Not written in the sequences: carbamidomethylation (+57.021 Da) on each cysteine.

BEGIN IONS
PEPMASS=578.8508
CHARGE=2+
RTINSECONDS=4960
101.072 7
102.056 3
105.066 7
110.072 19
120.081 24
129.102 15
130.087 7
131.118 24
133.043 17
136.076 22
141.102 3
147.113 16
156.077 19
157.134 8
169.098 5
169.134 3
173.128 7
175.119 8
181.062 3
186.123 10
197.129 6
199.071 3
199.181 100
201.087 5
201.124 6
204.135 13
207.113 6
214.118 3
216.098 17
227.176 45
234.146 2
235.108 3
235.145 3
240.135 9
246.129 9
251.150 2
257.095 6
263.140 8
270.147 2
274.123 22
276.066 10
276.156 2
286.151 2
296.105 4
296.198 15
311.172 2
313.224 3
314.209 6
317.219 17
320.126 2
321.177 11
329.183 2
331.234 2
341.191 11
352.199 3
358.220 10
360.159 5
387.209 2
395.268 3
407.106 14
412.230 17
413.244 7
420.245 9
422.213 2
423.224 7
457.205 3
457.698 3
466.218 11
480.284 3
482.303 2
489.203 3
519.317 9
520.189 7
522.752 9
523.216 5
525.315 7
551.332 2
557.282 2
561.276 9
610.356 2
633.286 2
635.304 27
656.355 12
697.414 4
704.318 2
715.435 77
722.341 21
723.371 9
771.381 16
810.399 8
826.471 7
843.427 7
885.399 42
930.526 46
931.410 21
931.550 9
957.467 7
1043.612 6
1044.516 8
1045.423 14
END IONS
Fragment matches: 101.072: immonium Q; 129.102: y1-H2O; 130.087: y1-NH3; 147.113: y1; 199.181: a2; 227.176: b2; 234.146: y2; 296.198: b3-H2O; 311.172: int(LSQ-H2O); 314.209: b3; 321.177: y3; 329.183: int(LSQ); 358.220: y7^2; 395.268: int(PVVV); 413.244: y8-H2O^2; 420.245: y4; 519.317: y5; 715.435: y7; 826.471: y8-NH3; 930.526: y9; 1043.612: y10
Best candidate: LLSQPVVVSSK (prob. 99%)
Modified residues: none; Chemical formula: C52H93N13O16; Precursor error: +0.6 ppm; Explained intensity: 37%; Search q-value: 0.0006; Species: Gallus gallus

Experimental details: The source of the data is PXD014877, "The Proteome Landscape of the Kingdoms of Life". The digesting enzyme was trypsin. Spectra from Q Exactive, fragmentation method HCD.